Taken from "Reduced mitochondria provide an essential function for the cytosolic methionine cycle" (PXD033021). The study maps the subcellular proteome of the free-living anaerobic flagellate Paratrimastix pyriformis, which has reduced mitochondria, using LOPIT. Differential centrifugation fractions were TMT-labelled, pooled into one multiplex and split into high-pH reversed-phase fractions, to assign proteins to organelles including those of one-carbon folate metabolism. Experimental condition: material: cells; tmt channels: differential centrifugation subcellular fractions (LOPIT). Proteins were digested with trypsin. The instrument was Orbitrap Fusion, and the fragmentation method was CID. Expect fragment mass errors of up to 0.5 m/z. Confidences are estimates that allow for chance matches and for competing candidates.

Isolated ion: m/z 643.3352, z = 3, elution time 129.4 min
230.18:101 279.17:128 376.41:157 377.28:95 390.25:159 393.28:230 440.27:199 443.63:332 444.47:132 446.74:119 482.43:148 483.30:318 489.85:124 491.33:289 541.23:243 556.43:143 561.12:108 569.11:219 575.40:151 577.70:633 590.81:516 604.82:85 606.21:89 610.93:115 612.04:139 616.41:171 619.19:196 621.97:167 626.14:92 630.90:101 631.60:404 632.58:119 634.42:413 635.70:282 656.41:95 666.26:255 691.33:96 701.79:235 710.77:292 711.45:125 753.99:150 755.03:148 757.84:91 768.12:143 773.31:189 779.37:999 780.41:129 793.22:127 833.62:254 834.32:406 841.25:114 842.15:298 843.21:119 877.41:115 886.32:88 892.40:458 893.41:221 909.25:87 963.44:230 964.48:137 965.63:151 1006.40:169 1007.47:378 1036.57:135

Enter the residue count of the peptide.
Peptide length = 13 residues.

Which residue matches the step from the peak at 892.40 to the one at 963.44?
Gap: 71.04 | Match: alanine (A) | Residue mass: 71.04

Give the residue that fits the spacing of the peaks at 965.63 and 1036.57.
The spacing comes out at 70.94. That corresponds to alanine (A), residue mass 71.04.

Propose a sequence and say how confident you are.
[TMT6plex]-PIPELWAIC[Carbamidomethyl]C[Carbamidomethyl]FHR
Certainty: almost certain, 99%

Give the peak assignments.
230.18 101 n/a
279.17 128 n/a
376.41 157 n/a
377.28 95 n/a
390.25 159 y5++ or b5++
393.28 230 n/a
440.27 199 b2
443.63 332 n/a
444.47 132 n/a
446.74 119 y6++
482.43 148 y7++
483.30 318 b6++
489.85 124 n/a
491.33 289 n/a
541.23 243 n/a
556.43 143 n/a
561.12 108 n/a
569.11 219 n/a
575.40 151 y8++ or b8++
577.70 633 n/a
590.81 516 n/a
604.82 85 n/a
606.21 89 n/a
610.93 115 n/a
612.04 139 n/a
616.41 171 n/a
619.19 196 y4
621.97 167 n/a
626.14 92 n/a
630.90 101 n/a
631.60 404 y9++
632.58 119 n/a
634.42 413 n/a
635.70 282 n/a
656.41 95 n/a
666.26 255 b4
691.33 96 n/a
701.79 235 n/a
710.77 292 n/a
711.45 125 n/a
753.99 150 n/a
755.03 148 n/a
757.84 91 n/a
768.12 143 n/a
773.31 189 n/a
779.37 999 y5 or b5
780.41 129 n/a
793.22 127 n/a
833.62 254 n/a
834.32 406 n/a
841.25 114 n/a
842.15 298 n/a
843.21 119 n/a
877.41 115 b12++
886.32 88 n/a
892.40 458 y6
893.41 221 y6 isotope
909.25 87 n/a
963.44 230 y7
964.48 137 y7 isotope
965.63 151 b6
1006.40 169 n/a
1007.47 378 n/a
1036.57 135 b7

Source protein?
tRNA (adenine(58)-N(1))-methyltransferase (PAPYR_13462, A0ABQ8U6I9), residues 68 to 80.

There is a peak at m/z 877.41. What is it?
Peak m/z 877.41 -> b12++: the first 12 residues (PIPELWAICCFH), charge 2+.